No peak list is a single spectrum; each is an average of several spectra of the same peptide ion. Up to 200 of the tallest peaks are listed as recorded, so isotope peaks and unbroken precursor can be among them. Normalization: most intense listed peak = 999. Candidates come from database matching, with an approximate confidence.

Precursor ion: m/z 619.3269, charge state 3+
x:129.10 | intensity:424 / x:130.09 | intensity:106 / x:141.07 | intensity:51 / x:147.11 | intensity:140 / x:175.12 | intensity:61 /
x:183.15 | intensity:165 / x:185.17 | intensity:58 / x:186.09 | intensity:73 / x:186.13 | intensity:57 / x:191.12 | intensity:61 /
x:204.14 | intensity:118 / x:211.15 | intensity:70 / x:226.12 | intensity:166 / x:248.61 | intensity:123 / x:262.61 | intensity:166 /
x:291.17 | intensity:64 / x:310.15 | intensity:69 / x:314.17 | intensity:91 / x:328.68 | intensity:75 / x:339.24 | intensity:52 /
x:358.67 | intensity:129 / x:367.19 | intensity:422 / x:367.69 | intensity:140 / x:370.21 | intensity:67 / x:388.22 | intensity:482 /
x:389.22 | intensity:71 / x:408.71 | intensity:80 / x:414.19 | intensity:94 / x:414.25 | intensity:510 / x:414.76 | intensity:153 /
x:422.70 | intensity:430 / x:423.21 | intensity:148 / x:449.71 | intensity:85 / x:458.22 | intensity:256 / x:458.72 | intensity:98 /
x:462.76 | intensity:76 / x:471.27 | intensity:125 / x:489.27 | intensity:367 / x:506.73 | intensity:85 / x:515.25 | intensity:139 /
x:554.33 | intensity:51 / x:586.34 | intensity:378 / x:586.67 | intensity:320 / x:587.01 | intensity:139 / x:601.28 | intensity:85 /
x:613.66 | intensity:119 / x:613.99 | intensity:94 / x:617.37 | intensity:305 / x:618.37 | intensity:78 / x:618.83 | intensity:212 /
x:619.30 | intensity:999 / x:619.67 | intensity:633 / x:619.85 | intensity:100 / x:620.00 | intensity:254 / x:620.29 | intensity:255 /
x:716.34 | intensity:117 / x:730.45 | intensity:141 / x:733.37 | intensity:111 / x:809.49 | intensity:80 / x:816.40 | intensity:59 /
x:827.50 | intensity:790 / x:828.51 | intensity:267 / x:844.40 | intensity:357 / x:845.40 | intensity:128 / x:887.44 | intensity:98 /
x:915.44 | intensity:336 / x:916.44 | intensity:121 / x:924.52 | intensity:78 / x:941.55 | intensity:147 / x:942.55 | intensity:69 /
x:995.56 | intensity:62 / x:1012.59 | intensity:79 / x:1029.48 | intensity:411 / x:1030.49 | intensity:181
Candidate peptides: {"AFREDPQANPLKTPSGK": "very strong, 99%"}
Bonds covered: 12 of 16
From protein: Probable dimethyl sulfoxide reductase chain YnfF (ynfF, P77783)
Order not shown by the fragments: A1-D5
Annotated peaks: 129.10 y1-H2O, 130.09 y1-NH3, 147.11 y1, 183.15 internal-PL-CO, 186.09 internal-AN, 186.13 y2-H2O, 191.12 a2, 204.14 y2, 211.15 internal-PL, 226.12 internal-PQ, 291.17 y3, 310.15 b5++, 339.24 internal-PLK, 358.67 b6++, 370.21 y4-H2O, 388.22 y4, 389.22 y4 iso1, 414.19 b7-NH3++, 414.25 y8++, 414.76 y8++ iso1, 422.70 b7++, 423.21 b7++ iso1, 449.71 b8-NH3++, 458.22 b8++, 458.72 b8++ iso1, 462.76 y9-NH3++, 489.27 y5, 506.73 b9-NH3++, 515.25 b9++, 601.28 b5-H2O, 613.66 parent-NH3+++, 613.99 parent-NH3+++ iso1, 617.37 y6, 618.37 y6 iso1, 716.34 b6, 730.45 y7, 809.49 y8-H2O, 816.40 a7, 827.50 y8, 828.51 y8 iso1, 844.40 b7, 845.40 b7 iso1, 887.44 a8, 915.44 b8, 916.44 b8 iso1, 924.52 y9-NH3, 941.55 y9, 942.55 y9 iso1, 995.56 y10-NH3, 1012.59 y10, 1029.48 b9, 1030.49 b9 iso1

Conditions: In terms of species, the sample is from Escherichia coli. Fragmentation used: HCD.